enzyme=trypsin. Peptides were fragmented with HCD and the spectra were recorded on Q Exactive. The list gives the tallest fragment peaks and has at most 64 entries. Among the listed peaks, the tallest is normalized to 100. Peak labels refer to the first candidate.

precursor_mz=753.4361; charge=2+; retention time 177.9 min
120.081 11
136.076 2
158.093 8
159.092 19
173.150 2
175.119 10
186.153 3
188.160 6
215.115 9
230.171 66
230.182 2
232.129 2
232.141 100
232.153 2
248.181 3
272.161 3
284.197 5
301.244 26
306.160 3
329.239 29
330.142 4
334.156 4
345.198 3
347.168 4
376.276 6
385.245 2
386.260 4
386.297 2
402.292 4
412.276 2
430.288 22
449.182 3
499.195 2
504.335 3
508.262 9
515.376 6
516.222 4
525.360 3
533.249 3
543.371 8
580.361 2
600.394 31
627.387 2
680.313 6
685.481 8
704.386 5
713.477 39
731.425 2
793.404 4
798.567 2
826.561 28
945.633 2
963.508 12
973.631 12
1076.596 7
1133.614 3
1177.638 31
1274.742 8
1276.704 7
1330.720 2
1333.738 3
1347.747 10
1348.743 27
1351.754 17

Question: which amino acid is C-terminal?
Residue: arginine (R).

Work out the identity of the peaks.
120.08 is Imm-F; 158.09 is y1-NH3; 159.09 is Imm-W; 175.12 is y1; 215.12 is y2-NH3; 230.17 is intact tag; 232.14 is y2; 272.16 is int. TIG; 284.20 is int. IGL; 301.24 is a1; 306.16 is int. FW-CO; 329.24 is b1; 330.14 is y3-NH3; 334.16 is int. FW; 347.17 is y3; 385.25 is int. TIGL; 402.29 is a2; 412.28 is b2-H2O; 430.29 is b2; 449.18 is int. FWD; 515.38 is a3; 516.22 is y4-NH3; 525.36 is b3-H2O; 533.25 is y4; 543.37 is b3; 600.39 is b4; 680.31 is y5; 685.48 is a5; 713.48 is b5; 793.40 is y6; 798.57 is a6; 826.56 is b6; 945.63 is a7; 963.51 is y8; 973.63 is b7; 1076.60 is y9; 1177.64 is y10; 1274.74 is b9

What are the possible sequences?
  [TMT6plex]-VTIGLLFWDGR: 99%